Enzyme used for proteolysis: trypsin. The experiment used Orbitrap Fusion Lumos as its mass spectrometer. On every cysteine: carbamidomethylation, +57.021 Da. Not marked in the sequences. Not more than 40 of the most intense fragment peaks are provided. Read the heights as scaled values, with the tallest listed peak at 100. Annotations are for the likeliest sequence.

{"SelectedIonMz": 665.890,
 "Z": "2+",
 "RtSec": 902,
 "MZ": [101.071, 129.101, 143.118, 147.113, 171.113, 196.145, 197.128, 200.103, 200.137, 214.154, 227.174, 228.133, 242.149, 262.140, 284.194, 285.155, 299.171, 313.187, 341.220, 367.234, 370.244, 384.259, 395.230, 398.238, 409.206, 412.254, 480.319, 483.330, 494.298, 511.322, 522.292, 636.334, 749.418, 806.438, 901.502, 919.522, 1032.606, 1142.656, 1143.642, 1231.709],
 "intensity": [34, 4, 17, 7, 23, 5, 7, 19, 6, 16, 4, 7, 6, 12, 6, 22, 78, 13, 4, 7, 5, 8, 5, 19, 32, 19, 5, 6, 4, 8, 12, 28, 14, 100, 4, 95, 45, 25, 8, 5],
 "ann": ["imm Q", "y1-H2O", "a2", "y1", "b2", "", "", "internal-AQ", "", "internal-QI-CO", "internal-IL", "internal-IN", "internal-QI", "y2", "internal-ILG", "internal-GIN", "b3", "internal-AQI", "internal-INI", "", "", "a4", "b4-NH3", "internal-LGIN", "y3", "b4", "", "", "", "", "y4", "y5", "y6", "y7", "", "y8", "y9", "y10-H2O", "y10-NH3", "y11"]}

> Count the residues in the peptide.
It contains 12 residues.

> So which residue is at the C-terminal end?
Lysine [K].

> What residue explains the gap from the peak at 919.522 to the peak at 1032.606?
For a gap of 113.084, the match is leucine or isoleucine (L/I), with residue mass 113.084.

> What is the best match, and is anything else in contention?
* VAQILGINIFDK 0.99

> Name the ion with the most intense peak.
The peak at m/z 806.438 comes from y7, that is, the last 7 residues (GINIFDK), charge 1+.

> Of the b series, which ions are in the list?
b2, b3 and b4.

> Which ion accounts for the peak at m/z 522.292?
That peak, m/z 522.292, is y4: the last 4 residues (IFDK), charge 1+.